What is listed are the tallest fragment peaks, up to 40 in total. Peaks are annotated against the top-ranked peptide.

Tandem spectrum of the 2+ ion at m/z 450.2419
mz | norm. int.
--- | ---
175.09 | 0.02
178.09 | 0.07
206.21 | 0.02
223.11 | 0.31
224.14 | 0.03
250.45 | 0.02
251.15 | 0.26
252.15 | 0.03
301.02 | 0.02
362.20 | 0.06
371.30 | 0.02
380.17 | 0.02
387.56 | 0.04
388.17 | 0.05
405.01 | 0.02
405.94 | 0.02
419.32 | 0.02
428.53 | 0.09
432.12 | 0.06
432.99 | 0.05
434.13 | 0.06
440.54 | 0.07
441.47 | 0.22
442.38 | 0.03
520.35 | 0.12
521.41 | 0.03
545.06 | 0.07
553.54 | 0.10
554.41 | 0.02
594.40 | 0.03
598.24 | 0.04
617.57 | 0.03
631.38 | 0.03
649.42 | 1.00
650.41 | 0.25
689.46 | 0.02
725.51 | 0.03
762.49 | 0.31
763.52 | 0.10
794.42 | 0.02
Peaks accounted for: y(1) +R (175.09), y(3) +IM (419.32), y(4) +T (520.35), y(5) +E (649.42), y(6) +I (762.49), b(2) +HI (251.15), b(3) +E (380.17), b(5) +TI (594.40), b(6) +M (725.51), y(5)-H2O (631.38), b(3)-H2O (362.20), a(2) (223.11), precursor-H2O(2+) (441.47), y(4) M+1 (521.41), y(5) M+1 (650.41), y(6) M+1 (763.52)
Best candidate: HIETIMR (prob. 99%)
Elemental formula: C38H66N12O11S | Calculated mass: 898.4695 Da | Precursor error: -0.2 ppm | Intensity explained: 74% | Bonds covered: 6 of 6 | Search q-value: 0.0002 | Precursor neutral mass: 898.469 Da | Residues the ladder does not order: none

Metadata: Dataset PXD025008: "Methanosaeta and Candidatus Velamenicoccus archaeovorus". Experimental condition: run type: fraction series; organism: Methanosaeta and Candidatus Velamenicoccus archaeovorus (enrichment culture); material: cells; medium: methanogenic medium with limonene as carbon source; extract: 10 000 S pellet (10kS cells); fraction: gel slice 01. Protease: trypsin. MS/MS on LTQ Orbitrap Velos, fragmentation by CID. Fragment m/z values are accurate only to about 0.5.